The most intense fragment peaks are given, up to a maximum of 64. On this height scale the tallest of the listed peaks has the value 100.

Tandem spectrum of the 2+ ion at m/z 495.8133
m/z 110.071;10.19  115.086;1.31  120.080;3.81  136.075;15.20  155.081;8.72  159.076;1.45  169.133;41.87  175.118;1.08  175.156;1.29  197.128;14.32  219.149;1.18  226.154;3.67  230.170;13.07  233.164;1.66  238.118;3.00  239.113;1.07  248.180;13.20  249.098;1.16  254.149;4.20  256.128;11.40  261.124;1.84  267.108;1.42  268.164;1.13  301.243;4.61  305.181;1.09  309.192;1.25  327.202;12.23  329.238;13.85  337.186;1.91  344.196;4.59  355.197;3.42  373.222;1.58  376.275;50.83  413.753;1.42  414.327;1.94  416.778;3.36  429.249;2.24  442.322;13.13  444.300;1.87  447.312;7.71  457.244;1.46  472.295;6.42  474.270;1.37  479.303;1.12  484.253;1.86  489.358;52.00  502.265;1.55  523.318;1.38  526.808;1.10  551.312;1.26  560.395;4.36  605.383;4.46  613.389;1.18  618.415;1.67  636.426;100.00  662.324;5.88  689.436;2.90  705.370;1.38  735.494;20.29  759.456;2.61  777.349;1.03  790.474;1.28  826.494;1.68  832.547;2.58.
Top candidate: TGPVFLK(tmt) [95%]
PTMs: a TMT 6/10/11-plex tag on K7 | Mass error: +0.8 ppm | Share of listed intensity explained: 71% | Backbone bonds with an ion: 5 of 6 | Source protein: Kynurenine 3-monooxygenase (KMO, A0ABI7WF44) | Protein positions: 466-472 | Protein's organism: Felis catus | Observed mass: 989.612 Da
Annotated peaks:
636.426  y3
489.358  y2
376.275  y1
169.133  int PV-CO
735.494  y4
197.128  int PV
230.170  cleaved tag
327.202  a4
256.128  b3
155.081  int GP
344.196  int PVF
254.149  int GPV
120.080  imm. F
355.197  b4
416.778  y5++
238.118  b3-H2O
832.547  y5
337.186  b4-H2O
484.253  b5-H2O
618.415  y3-H2O
502.265  b5
159.076  b2
474.270  a5

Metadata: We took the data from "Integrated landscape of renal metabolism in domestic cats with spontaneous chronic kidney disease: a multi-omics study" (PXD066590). Sample species: Felis catus. Recorded for this sample: material: kidney cortex. The protein sample was treated with trypsin for digestion. Tandem mass spectra were obtained on Orbitrap Fusion Lumos.